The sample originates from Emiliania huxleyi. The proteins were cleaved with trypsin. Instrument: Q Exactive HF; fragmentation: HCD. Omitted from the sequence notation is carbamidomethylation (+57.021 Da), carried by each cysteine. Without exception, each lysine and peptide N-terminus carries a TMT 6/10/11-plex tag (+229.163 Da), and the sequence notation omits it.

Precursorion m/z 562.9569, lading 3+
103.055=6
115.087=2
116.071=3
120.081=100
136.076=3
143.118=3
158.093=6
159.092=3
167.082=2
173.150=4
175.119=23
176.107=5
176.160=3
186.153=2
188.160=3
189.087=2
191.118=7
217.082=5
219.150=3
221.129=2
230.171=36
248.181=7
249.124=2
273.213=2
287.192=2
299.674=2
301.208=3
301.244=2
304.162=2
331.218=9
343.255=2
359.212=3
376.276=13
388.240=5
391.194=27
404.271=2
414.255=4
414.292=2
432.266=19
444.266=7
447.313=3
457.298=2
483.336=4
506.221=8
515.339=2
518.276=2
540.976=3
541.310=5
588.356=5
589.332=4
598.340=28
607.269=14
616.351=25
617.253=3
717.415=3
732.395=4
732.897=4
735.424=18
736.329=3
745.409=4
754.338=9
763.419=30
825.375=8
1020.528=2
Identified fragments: y1 +R 175.12, y2 +E 304.16, y3 +S 391.19, y4 +D 506.22, y5 +T 607.27, y6 +F 754.34, y7 +A 825.38, b1 +T 331.22, b2 +T 432.27, b4 +PS 616.35, b5 +F 763.42, y1-NH3 158.09, y6-H2O 736.33, b2-H2O 414.26, b4-H2O 598.34, b5-H2O 745.41, a2 404.27, a4 588.36, a5 735.42, int TD-CO 189.09, int TD 217.08, int FT-CO 221.13, int FT 249.12, imm. F 120.08, intact tag 230.17
Peptide candidates:
1. TTPSFVAFTDSER: confident, 99%
Molecular formula: C72[13C]4H116N17[15N]O25 | Theoretical neutral mass: 1685.8464 Da | Error: +1.5 ppm | Share of listed intensity explained: 73% | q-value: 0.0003